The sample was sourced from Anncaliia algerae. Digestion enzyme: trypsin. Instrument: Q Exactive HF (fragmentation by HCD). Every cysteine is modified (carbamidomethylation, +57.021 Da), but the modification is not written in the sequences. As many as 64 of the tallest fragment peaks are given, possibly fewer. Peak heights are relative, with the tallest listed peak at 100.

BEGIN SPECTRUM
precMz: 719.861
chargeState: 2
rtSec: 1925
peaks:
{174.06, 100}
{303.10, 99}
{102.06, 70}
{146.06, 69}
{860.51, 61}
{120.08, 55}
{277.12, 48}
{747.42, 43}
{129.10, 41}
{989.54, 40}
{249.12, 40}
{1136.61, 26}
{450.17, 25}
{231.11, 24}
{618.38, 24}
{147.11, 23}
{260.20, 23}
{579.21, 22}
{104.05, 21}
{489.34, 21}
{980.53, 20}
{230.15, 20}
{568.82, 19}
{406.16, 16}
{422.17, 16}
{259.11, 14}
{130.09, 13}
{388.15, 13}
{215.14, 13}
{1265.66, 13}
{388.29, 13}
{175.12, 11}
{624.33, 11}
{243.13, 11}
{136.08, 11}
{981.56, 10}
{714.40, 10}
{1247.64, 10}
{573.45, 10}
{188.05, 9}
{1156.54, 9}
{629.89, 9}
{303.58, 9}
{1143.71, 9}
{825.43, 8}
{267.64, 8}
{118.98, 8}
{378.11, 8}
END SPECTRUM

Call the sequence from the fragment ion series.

The neutral mass calculated from the precursor m/z 719.861 and charge 2+ is 1437.707 Da.

y series | from C-terminus | start H2O + H+ (19.018):
y1 147.11: +128.09 = K
y2 260.20: +113.09 = L/I
y3 388.29: +128.09 = K
y4 489.34: +101.05 = T
y5 618.38: +129.04 = E
y6 747.42: +129.04 = E
y7 860.51: +113.09 = L/I
y8 989.54: +129.03 = E
y9 1136.61: +147.07 = F
y10 1265.66: +129.05 = E
From the last y ion to the intact peptide (MH+): 173.05 = M with the terminal +42.01

Reading from the N-terminal end, the b series starts at a proton (1.007):
b1 174.06: +173.05 = M with the terminal +42.01
b2 303.10: +129.04 = E
b3 450.17: +147.07 = F
b4 579.21: +129.04 = E

Match = [+42.0106]-MEFELEETKLK, mass (calc.) = 1437.706 Da. The steps do not tell L from I, so the letters chosen there are not shown by the ladders.

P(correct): 99%
Peak assignments: b(1) = 174.06 | b(2) = 303.10 | imm(E) = 102.06 | a(1) = 146.06 | y(7) = 860.51 | imm(F) = 120.08 | internal EF = 277.12 | y(6) = 747.42 | y(1)-H2O = 129.10 | y(8) = 989.54 | internal EF-CO = 249.12 | y(9) = 1136.61 | b(3) = 450.17 | y(5) = 618.38 | y(1) = 147.11 | y(2) = 260.20 | b(4) = 579.21 | imm(M) = 104.05 | y(4) = 489.34 | internal TK = 230.15 | y(9)^2+ = 568.82 | internal EFE = 406.16 | a(3) = 422.17 | internal EF-H2O = 259.11 | y(1)-NH3 = 130.09 | internal EFE-H2O = 388.15 | internal EL-CO = 215.14 | y(10) = 1265.66 | y(3) = 388.29 | y(10)-H2O^2+ = 624.33 | internal EL = 243.13 | y(10)-H2O = 1247.64